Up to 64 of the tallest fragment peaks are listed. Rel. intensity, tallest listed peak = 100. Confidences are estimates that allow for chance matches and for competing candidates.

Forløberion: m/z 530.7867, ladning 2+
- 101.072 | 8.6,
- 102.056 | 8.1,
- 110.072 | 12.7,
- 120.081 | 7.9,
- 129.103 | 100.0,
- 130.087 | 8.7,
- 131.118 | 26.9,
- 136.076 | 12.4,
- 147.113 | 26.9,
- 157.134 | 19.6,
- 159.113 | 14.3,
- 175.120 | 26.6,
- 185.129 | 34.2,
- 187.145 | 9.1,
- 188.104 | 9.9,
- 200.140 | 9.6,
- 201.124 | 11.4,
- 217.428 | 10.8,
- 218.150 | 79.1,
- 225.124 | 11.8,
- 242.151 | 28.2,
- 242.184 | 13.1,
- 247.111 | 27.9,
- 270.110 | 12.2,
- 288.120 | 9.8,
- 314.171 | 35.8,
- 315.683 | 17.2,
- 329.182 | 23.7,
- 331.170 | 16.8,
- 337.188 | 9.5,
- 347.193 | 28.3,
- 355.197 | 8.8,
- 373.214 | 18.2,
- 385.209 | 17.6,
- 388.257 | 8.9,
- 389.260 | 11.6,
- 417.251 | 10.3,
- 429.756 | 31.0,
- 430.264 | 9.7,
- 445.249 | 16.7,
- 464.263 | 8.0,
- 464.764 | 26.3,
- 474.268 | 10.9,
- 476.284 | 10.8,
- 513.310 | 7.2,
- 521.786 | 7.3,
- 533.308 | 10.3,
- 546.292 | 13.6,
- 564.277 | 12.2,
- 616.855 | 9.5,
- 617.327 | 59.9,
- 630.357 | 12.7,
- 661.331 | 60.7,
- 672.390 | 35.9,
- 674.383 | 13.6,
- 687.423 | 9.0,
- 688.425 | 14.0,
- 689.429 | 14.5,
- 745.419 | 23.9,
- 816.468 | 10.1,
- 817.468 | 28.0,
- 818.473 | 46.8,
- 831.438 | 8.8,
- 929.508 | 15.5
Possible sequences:
1. SDLKAELER [90%]
Calculated mass: 1059.5560 Da
Bond coverage: 6 of 8
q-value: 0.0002
Residues the ladder does not order: S1-D2, L7-E8
Peaks accounted for: 175.120 is y1, 417.251 is y3, 546.292 is y4, 617.327 is y5, 745.419 is y6, 373.214 is y6²⁺, 429.756 is y7²⁺, 521.786 is p-H2O²⁺, 102.056 is immonium E

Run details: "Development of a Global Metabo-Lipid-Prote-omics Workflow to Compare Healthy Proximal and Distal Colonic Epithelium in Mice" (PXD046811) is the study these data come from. Origin (species): Mus musculus. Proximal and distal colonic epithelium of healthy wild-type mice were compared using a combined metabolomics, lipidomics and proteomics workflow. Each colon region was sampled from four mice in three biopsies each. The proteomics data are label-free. The sample: genotype: wild type; health: healthy. The enzyme used for digestion was trypsin. Fragmentation by HCD; spectra measured on Q Exactive HF-X.